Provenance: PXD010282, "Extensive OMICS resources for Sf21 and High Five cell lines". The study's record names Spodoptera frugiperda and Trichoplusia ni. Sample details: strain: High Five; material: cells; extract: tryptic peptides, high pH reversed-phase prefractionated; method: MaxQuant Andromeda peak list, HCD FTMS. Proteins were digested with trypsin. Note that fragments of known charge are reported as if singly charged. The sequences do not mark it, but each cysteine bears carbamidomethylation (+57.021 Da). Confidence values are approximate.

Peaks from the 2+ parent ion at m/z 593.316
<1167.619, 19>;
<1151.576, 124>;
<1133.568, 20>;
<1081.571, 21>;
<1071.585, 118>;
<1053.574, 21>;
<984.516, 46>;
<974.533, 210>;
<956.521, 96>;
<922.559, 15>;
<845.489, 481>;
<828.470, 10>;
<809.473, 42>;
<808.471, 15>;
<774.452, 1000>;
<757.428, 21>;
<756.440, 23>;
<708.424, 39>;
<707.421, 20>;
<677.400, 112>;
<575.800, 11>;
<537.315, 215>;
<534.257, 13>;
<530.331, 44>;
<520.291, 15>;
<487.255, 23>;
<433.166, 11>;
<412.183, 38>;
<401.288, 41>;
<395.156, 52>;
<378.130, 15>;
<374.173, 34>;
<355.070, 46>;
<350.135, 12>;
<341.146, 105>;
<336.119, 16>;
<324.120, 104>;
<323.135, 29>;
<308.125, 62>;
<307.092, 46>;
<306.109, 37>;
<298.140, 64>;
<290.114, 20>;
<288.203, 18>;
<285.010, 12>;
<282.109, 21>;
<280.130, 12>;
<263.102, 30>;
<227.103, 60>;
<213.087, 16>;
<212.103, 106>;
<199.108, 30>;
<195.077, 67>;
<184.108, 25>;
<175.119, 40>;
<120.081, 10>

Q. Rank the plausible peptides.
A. NPEAPFEIIR
Assignment confidence: 99%

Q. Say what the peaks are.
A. y1+ = 175.119 | y2+ = 288.203 | y3+ = 401.288 | y4+ = 530.331 | y5+ = 677.400 | y6+ = 774.452 | y7+ = 845.489 | y8+ = 974.533 | y9+ = 1071.585 | b2+ = 212.103 | b3+ = 341.146 | b4+ = 412.183 | y6-H2O+ = 756.440 | y6-NH3+ = 757.428 | y7-NH3+ = 828.470 | y8-H2O+ = 956.521 | y9-H2O+ = 1053.574 | b2-NH3+ = 195.077 | b3-H2O+ = 323.135 | b3-NH3+ = 324.120 | b4-NH3+ = 395.156 | a2+ = 184.108 | int PE-CO = 199.108 | int PE = 227.103 | int PEA-H2O = 280.130 | int PEA = 298.140 | int PFE = 374.173 | int PFEI = 487.255 | immonium F = 120.081

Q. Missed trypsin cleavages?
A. Zero missed sites.

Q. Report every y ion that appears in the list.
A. y1, y2, y3, y4, y5, y6, y7, y8 and y9.